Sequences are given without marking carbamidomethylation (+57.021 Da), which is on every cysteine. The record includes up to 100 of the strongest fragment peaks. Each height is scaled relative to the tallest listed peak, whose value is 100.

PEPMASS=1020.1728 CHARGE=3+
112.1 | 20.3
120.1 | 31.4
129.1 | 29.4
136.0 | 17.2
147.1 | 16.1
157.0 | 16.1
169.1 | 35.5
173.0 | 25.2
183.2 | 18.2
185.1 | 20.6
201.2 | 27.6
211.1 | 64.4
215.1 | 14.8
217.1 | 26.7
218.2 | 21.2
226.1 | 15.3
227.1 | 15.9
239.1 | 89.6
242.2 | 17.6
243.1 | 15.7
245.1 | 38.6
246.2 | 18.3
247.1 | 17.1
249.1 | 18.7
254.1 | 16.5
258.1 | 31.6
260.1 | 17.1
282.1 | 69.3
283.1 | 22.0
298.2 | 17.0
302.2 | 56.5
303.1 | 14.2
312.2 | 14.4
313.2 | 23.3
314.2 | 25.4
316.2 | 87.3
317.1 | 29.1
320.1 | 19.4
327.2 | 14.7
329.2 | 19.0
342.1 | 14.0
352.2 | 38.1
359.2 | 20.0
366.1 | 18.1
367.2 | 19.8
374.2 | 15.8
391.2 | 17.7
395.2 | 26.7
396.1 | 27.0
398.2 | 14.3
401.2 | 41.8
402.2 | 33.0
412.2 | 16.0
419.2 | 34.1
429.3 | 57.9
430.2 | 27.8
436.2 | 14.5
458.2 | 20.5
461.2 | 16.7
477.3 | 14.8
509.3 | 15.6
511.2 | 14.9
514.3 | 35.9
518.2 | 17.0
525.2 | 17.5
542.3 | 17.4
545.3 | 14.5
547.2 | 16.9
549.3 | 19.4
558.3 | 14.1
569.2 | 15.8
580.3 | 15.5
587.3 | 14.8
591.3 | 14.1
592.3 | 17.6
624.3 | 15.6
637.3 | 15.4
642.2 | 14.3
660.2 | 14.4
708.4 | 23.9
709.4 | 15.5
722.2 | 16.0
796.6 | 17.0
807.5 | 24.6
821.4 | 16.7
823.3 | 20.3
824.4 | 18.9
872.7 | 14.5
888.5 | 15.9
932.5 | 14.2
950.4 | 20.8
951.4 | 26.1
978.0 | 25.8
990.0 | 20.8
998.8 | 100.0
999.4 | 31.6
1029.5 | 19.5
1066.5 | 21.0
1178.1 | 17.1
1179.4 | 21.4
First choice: TTVVIPPQNDIDLHANDMNFVAIAENGK with a sodium ion in place of a proton (+21.982 Da) (unlocalised) (prob. 20%); alternatively FPAIIYGGAEAPIAIELDHDQVMNM[Oxidation]QAK (prob. 10%)
Different peptides fit this precursor.
Peak assignments under the best match: b18++ 998.8, y6++ 316.2, b3 302.2, b4 401.2, b5 514.3, immonium F 120.1, b7 708.4, b2-H2O 185.1, y5 518.2, y1 147.1, y16++ 872.7

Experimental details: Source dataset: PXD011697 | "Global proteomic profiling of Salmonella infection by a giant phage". Derived from Salmonella phage SPN3US. The sample: material: cells; medium: M9CA medium with glucose. Protease used: trypsin. The mass spectrometer was Orbitrap Fusion Lumos. Expect fragment mass errors of up to 0.5 m/z.